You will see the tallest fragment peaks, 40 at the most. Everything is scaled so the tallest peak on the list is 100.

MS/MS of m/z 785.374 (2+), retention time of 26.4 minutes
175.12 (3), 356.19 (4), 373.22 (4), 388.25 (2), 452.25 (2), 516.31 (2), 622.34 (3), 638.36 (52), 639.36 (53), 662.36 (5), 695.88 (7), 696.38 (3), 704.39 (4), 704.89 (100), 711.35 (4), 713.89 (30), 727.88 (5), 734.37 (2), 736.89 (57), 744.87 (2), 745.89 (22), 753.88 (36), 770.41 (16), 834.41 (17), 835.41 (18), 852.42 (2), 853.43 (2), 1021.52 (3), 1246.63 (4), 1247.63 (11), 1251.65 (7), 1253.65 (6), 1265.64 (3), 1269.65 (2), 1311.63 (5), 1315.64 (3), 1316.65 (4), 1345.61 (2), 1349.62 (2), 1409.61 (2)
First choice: [+304.2071]-M[+15.9949]QGQS[+79.9663]PPAPTR - 90%
Mods: a TMTpro tag on the N-terminus, oxidation on M1 and phosphorylation on S5 | Formula: C56[13C]7H106N17[15N]2O23PS | Calculated mass: 1568.7343 Da | Matched intensity: 20% | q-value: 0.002 | Precursor neutral mass: 1568.733 Da
Ion assignments: y1 (175.12); y3-NH3 (356.19); y3 (373.22); b1 (452.25); b2-CH4SO (516.31); y6 (638.36); b5-H3PO4 (834.41); b5-H3PO4 iso1 (835.41)

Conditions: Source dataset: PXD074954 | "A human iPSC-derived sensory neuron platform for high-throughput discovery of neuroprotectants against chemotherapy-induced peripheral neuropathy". Sample organism: Homo sapiens. Digestion: trypsin. The peptide ions were fragmented by HCD; the mass spectrometer was Orbitrap Ascend.